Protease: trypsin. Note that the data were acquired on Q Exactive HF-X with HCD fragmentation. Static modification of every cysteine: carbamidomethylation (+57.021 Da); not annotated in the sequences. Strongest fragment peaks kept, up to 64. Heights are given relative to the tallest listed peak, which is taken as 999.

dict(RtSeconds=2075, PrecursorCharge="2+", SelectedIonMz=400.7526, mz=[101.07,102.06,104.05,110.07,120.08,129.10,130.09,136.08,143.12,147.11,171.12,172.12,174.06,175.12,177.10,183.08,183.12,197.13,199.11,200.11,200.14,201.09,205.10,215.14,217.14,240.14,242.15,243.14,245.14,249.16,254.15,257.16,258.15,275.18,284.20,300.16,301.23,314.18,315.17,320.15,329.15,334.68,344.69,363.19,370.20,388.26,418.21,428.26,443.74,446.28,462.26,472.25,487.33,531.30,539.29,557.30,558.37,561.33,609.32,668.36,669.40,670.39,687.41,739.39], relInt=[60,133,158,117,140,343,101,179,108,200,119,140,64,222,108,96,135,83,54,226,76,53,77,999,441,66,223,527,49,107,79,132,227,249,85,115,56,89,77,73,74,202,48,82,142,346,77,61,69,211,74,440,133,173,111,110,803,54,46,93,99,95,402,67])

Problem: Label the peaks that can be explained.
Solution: 147.11 y1+; 275.18 y2+; 388.26 y3+; 487.33 y4+; 558.37 y5+; 687.41 y6+; 243.14 b2+; 314.18 b3+; 129.10 y1-H2O+; 130.09 y1-NH3+; 257.16 y2-H2O+; 258.15 y2-NH3+; 669.40 y6-H2O+; 670.39 y6-NH3+; 215.14 a2+; 143.12 AV-CO internal; 171.12 AV internal; 183.08 EA-H2O internal; 201.09 EA internal; 242.15 LQ internal; 284.20 AVL internal; 300.16 EAV internal; 101.07 immonium Q; 102.06 immonium E

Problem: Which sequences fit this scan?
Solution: LEAVLQK (0.99)